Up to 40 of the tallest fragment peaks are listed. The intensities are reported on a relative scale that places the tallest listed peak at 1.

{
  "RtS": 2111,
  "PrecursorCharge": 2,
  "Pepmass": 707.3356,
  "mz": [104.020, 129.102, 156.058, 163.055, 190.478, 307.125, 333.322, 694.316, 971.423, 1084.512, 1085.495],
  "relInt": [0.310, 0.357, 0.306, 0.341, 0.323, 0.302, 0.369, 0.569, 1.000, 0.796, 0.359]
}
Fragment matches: y(6) 694.316, y(8) 971.423, y(9) 1084.512
Proposed peptide: ESILNYFEGGER [90%]
Mods: none; Calculated mass: 1412.6572 Da; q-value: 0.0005; Protein match: Type I-B CRISPR-associated protein Cas8b/Csh1 (CPZ25_013985, A0A4P9CAB0); Organism: Eubacterium maltosivorans

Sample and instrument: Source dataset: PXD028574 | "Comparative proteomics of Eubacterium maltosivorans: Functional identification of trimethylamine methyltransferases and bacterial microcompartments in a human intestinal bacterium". The sample is from Eubacterium maltosivorans. Sample conditions: material: cells; medium: basal medium with 2.5 g/L peptone and 2.5 g/L yeast extract; treatment: carnitine; dose: 20 mM; time: late exponential phase. Enzyme: trypsin. Instrument: Orbitrap Exploris 480 (fragmentation by HCD).